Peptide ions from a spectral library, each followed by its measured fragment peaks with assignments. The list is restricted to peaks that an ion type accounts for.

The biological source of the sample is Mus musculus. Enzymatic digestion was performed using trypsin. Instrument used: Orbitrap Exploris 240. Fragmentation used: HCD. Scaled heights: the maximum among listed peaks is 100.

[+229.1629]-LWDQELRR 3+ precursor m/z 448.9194
112.085  31 [immonium R-NH3]
158.090  11 [y1-NH3]
159.089  74 [immonium W]
175.116  100 [y1]
222.652  32 [y3++]
230.166  60 [tag ion]
314.189  24 [y2-NH3]
315.254  24 [a1]
342.196  13 [y5-H2O++]
342.687  22 [y5-NH3++]
343.249  54 [b1]
351.201  59 [y5++]
427.271  31 [y3-NH3]
501.751  17 [y7++]
529.325  24 [b2]
556.312  22 [y4-NH3]
644.350  91 [b3]
684.367  15 [y5-NH3]
772.406  13 [b4]
799.391  20 [y6-NH3]
901.446  10 [b5]
985.467  18 [y7-NH3]
Confidence: confident, 99%

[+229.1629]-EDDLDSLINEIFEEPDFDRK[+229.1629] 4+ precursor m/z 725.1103
120.079  22 [immonium F]
216.095  8 [internal NE-CO]
230.166  18 [tag ion]
244.089  30 [internal NE]
266.688  24 [y2++]
277.114  11 [internal FE]
357.172  20 [internal INE]
376.270  17 [y1]
397.735  21 [y4++]
474.233  9 [b2]
495.258  11 [y6-NH3++]
503.773  51 [y6++]
532.369  11 [y2]
568.292  23 [y7++]
589.257  54 [b3]
623.806  8 [y8-H2O++]
632.813  31 [y8++]
702.338  27 [b4]
706.344  63 [y9++]
762.887  18 [y10++]
763.387  21 [y10++ 13C]
794.459  9 [y4]
817.364  78 [b5]
827.407  12 [y11++]
876.398  14 [a6]
884.428  18 [y12++]
884.928  25 [y12++ 13C]
886.381  41 [b6-H2O]
904.393  100 [b6]
999.467  23 [b7-H2O]
1006.536  24 [y6]
1017.475  49 [b7]
1264.615  12 [y8]
1411.682  12 [y9]
Confidence: confident, 99%

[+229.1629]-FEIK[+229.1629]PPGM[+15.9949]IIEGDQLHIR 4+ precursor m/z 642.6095
110.070  20 [immonium H]
120.079  9 [immonium F]
175.116  14 [y1]
230.166  21 [tag ion]
251.147  5 [internal LH]
252.130  12 [internal PPG]
288.198  7 [y2]
399.163  14 [internal PPGM[+15.9949]]
408.228  8 [y3-NH3]
425.255  13 [y3]
479.801  7 [b4-H2O++]
488.808  100 [b4++]
506.273  14 [b2]
537.333  12 [b5++]
614.369  90 [b7++]
649.367  8 [y5-NH3]
666.393  28 [y5]
687.885  54 [b8++]
744.425  8 [b9++]
781.419  6 [y6]
838.438  33 [y7]
949.471  13 [y8-H2O]
967.478  52 [y8]
976.604  7 [b4]
1080.559  15 [y9]
Confidence: confident, 99%

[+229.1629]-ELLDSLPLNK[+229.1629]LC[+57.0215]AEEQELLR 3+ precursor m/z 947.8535
175.116  53 [y1]
230.166  100 [tag ion]
331.213  19 [a1]
359.207  54 [b1]
401.280  15 [y3]
472.290  34 [b2]
585.371  27 [b3]
658.377  27 [y5]
700.395  74 [b4]
769.413  17 [y6-H2O]
787.424  77 [b5]
791.471  20 [b10++]
848.012  10 [b11++]
866.456  12 [y12++]
882.501  12 [b6-H2O]
900.509  40 [b6]
916.452  10 [y7]
971.517  44 [y14++]
987.492  17 [y8]
1071.572  26 [y16++]
1147.518  30 [y9]
1221.135  10 [b17++]
1260.608  26 [y10]
1942.028  12 [y14]
Confidence: confident, 99%

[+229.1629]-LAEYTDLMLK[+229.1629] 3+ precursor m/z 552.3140
136.074  26 [immonium Y]
230.166  27 [tag ion]
343.249  8 [b1]
376.270  75 [y1]
414.285  13 [b2]
489.352  80 [y2]
515.330  10 [a3]
543.326  76 [b3]
620.390  39 [y3]
706.386  29 [b4]
733.472  10 [y4]
807.429  9 [b5]
922.456  100 [b6]
1007.540  8 [a7]
1035.545  12 [b7]
Confidence: confident, 99%